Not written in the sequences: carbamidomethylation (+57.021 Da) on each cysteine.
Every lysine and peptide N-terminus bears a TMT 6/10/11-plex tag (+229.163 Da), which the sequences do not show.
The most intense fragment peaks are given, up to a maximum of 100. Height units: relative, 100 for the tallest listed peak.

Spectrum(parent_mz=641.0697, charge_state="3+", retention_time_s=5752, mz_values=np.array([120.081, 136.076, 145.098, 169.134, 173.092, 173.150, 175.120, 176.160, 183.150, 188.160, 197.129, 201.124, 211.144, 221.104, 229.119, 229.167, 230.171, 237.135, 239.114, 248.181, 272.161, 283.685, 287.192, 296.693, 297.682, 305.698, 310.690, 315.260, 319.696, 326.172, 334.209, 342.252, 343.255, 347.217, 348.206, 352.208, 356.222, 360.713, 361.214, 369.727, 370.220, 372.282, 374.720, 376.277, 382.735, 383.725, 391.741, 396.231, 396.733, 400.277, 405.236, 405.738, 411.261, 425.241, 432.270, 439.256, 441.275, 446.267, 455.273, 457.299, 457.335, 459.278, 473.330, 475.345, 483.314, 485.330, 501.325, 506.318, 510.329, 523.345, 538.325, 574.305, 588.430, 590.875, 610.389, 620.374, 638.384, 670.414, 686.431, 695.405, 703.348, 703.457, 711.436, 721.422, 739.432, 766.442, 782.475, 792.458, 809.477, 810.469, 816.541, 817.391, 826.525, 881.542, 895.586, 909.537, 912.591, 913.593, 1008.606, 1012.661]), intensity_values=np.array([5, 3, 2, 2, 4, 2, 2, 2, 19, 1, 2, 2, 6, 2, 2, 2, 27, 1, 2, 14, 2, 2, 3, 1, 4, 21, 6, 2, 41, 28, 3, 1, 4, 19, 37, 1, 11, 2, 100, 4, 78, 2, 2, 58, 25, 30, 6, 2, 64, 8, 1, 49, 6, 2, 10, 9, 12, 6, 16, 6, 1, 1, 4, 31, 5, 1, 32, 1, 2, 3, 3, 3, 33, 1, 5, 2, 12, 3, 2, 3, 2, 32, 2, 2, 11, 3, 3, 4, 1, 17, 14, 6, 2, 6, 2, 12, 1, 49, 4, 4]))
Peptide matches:
#1 GLTHTAVVPLDLVK	firm, 99%
Elemental formula: C83[13C]8H155N19[15N]2O23; Monoisotopic mass: 1920.1814 Da; Mass error: +3.1 ppm; Intensity explained: 77%; Backbone bonds with an ion: 13 of 13; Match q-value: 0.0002; Protein match: Solute carrier family 25 member 3 (Slc25a3, Q8VEM8); Location: 72-85; Protein's organism: Mus musculus; Measured neutral mass: 1920.187 Da; Termini: one end was not made by the enzyme; Order not fixed by the main ion series: none
Peaks accounted for: 361.214 b(5)-18^2+; 370.220 b(5)^2+; 396.733 b(6)-18^2+; 376.277 y(1); 913.593 y(6); 405.738 b(6)^2+; 319.696 b(4)^2+; 588.430 y(3); 703.457 y(4); 501.325 b(3); 475.345 y(2); 326.172 int. PLD; 230.171 intact tag; 183.150 int. PL-28; 810.469 b(6); 455.273 b(7)^2+; 816.541 y(5); 638.384 b(4); 441.275 int. LDLV; 909.537 b(7); 739.432 b(5); 439.256 int. PLDL; 400.277 b(2); 310.690 b(4)-18^2+; 211.144 int. PL; 446.267 b(7)-18^2+; 457.299 y(6)^2+; 881.542 a(7); 610.389 a(4); 483.314 b(3)-18; 1008.606 b(8); 792.458 b(6)-18; 1012.661 y(7); 473.330 a(3); 173.092 int. TA; 538.325 int. PLDLV; 287.192 b(1); 782.475 a(6); 372.282 a(2); 197.129 int. VP; 221.104 int. TH-18; 229.119 int. LD; 169.134 int. VP-28; 239.114 int. TH; 425.241 int. VPLD; 721.422 b(5)-18; 620.374 b(4)-18; 145.098 int. TA-28; 711.436 a(5); 895.586 y(6)-18; 201.124 int. LD-28; 272.161 int. TAV; 686.431 y(4)-17; 457.335 y(2)-18

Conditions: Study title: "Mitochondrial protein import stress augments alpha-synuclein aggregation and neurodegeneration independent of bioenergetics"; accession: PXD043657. organism=Mus musculus. Sample details: material: spinal cord, Triton X-100 insoluble fraction; extract: 0.5% Triton X-100 insoluble fraction. The digesting enzyme was trypsin. The instrument in this experiment was Orbitrap Fusion Lumos.